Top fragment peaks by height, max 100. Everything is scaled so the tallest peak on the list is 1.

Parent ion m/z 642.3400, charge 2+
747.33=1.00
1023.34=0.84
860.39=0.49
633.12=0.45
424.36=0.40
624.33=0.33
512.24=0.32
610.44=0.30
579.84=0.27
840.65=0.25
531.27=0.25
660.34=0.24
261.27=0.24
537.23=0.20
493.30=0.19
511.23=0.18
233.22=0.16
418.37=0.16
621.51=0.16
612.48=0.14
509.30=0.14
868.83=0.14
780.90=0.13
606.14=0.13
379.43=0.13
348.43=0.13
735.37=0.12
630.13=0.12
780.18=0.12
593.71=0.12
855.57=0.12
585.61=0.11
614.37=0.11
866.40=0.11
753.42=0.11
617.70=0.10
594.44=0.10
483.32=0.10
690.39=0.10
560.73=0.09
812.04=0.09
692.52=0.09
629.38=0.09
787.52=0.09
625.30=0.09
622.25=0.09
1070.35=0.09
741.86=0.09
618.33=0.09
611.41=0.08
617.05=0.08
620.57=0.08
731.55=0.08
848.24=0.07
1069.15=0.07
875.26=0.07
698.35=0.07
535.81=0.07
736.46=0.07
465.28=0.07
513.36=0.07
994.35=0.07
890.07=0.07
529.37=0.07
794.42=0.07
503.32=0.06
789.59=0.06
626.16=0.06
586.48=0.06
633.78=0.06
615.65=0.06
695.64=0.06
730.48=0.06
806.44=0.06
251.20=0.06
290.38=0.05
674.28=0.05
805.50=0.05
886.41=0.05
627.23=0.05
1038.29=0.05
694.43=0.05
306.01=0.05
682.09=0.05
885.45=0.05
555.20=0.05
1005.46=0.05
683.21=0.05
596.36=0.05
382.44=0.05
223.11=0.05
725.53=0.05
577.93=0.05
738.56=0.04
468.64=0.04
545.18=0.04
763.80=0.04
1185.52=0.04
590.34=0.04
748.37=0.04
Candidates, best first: {"FLYLSELQDR": "90%"}
Modified residues: none
Elemental formula: C59H90N14O18
Theoretical neutral mass: 1282.6558 Da
Cleavages seen: 6 of 9
Species: Bemisia tabaci
Observed mass: 1282.665 Da
Peak identities: 418.37 = y3, 531.27 = y4, 660.34 = y5, 747.33 = y6, 860.39 = y7, 1023.34 = y8, 512.24 = y8(2+), 261.27 = b2, 424.36 = b3, 537.23 = b4, 624.33 = b5, 753.42 = b6, 866.40 = b7, 1005.46 = y8-H2O, 735.37 = b6-H2O, 233.22 = a2, 509.30 = a4, 596.36 = a5, 633.12 = parent-H2O(2+), 625.30 = b5+i, 736.46 = b6-H2O+i, 748.37 = y6+i

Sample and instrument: The sample is from Bemisia tabaci. Recorded for this sample: material: whole adult insects; medium: cotton seedlings. Protein cleavage by trypsin. MS instrument: LTQ Orbitrap Velos. Low-resolution MS/MS; allow 0.5 m/z on fragment masses.